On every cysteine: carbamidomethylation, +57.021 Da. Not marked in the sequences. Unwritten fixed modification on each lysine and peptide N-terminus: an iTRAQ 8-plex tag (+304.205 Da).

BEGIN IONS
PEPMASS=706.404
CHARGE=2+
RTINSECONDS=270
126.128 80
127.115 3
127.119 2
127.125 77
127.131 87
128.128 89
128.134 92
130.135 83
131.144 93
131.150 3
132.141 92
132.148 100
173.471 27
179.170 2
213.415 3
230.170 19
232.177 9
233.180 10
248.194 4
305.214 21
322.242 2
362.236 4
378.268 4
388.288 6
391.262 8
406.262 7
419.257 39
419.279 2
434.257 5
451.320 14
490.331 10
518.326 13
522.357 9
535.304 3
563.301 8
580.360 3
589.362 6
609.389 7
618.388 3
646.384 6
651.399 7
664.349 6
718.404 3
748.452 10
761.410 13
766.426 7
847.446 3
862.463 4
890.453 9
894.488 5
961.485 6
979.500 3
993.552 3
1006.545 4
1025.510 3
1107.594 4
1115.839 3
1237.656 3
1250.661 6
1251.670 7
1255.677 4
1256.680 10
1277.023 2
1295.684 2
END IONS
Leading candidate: NVQDEAK
Chance of being right: 0.90
Modifications: only the fixed ones
Elemental formula: C46[13C]14H102N16[15N]2O20
Share of listed intensity explained: 15%
Backbone bonds with an ion: 6 of 6
Stretches of unproven order: none
Peak annotations:
mz,ion
419.257,b1+
305.214,cleaved tag
451.320,y1+
518.326,b2+
761.410,b4+
490.331,a2+
890.453,b5+
522.357,y2+
391.262,a1+
651.399,y3+
766.426,y4+
646.384,b3+
961.485,b6+
894.488,y5+
862.463,a5+
993.552,y6+
618.388,a3+

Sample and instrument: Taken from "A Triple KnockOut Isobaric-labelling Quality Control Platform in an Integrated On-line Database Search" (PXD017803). The sample was sourced from Saccharomyces cerevisiae. Enzyme: trypsin. Tandem mass spectra were obtained by HCD.